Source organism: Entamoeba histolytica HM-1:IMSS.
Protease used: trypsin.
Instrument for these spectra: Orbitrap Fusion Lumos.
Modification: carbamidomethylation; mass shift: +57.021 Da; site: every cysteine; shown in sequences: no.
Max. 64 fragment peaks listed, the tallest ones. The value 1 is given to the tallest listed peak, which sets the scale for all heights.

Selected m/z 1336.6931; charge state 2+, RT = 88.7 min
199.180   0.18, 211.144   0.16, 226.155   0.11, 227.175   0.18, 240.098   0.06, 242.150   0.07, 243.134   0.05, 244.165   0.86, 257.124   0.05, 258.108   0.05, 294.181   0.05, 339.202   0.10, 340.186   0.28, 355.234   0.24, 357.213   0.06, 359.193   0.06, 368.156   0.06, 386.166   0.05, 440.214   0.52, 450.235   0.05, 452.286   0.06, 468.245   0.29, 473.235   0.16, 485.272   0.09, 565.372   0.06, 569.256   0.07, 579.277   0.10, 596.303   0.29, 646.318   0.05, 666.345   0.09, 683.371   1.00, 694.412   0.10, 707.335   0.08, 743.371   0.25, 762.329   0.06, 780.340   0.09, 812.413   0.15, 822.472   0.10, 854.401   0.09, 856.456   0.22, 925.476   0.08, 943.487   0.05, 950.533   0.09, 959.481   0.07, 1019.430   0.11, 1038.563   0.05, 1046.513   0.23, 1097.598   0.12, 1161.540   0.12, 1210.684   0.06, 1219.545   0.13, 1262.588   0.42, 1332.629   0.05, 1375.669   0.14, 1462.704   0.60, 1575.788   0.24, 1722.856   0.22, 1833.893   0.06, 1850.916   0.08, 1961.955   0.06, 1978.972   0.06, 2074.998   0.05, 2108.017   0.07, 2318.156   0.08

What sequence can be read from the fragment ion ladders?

The precursor has m/z 1336.6931 and charge 2+, which gives a neutral mass of 2671.372 Da.

y series read C-terminus first; origin at water plus a proton (19.018):
y2 244.165: +225.147 = a mass that would fit K + P
y3 359.193: +115.028 = D
y4 473.235: +114.042 = N
y6 683.371: +210.136 = a mass that would fit L/I + P
y7 812.413: +129.042 = E
y8 959.481: +147.068 = F
y9 1046.513: +87.032 = S
y10 1161.540: +115.027 = D
y11 1262.588: +101.048 = T
y12 1375.669: +113.081 = L/I
y13 1462.704: +87.035 = S
y14 1575.788: +113.084 = L/I
y15 1722.856: +147.068 = F
y16 1850.916: +128.060 = Q
y17 1978.972: +128.056 = Q
y18 2108.017: +129.045 = E
y20 2318.156: +210.139 = a mass that would fit L/I + P
From the end of the y ladder to the whole peptide (MH+): 354.22 = an unassigned stretch

b series, read from the N-terminus, beginning at a proton (1.007):
b2 227.175: +226.168 = maybe L/I + L/I
b3 355.234: +128.059 = Q
b4 452.286: +97.052 = P
b5 565.372: +113.086 = L/I
b6 694.412: +129.040 = E
b7 822.472: +128.060 = Q
b8 950.533: +128.061 = Q
b9 1097.598: +147.065 = F
b10 1210.684: +113.086 = L/I

Combined: [gap 226.168]QPLEQQFLSLTDSFE[gap 210.136]ND[gap 225.147]. These steps give only the mass of each gap. L stands for leucine or isoleucine, which have the same mass.

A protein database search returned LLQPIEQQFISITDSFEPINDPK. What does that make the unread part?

The gap of 226.168 is LL, calculated 226.168.
The gap of 210.136 is PI, calculated 210.137.
The gap of 225.147 is PK, calculated 225.148.
Total: 2671.374 Da calculated, 2671.372 Da from the precursor.

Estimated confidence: near certain, 99%
Peak identities: 244.17 y2, 359.19 y3, 473.24 y4, 683.37 y6, 812.41 y7, 959.48 y8, 1046.51 y9, 1161.54 y10, 1262.59 y11, 1375.67 y12, 1462.70 y13, 1575.79 y14, 1722.86 y15, 1850.92 y16, 1978.97 y17, 2108.02 y18, 2318.16 y20, 227.18 b2, 355.23 b3, 452.29 b4, 565.37 b5, 694.41 b6, 822.47 b7, 950.53 b8, 1097.60 b9, 1210.68 b10, 226.16 y2-H2O, 666.35 y6-NH3, 1833.89 y16-NH3, 1961.96 y17-NH3, 199.18 a2, 211.14 internal PI, 240.10 internal EQ-H2O, 242.15 internal LQ, 243.13 internal IE, 257.12 internal QQ, 258.11 internal EQ, 339.20 internal LQP, 340.19 internal PIE, 368.16 internal EQQ-H2O, 386.17 internal EQQ, 440.21 internal PIND, 468.25 internal QPIE, 596.30 internal PIEQQ, 743.37 internal PIEQQF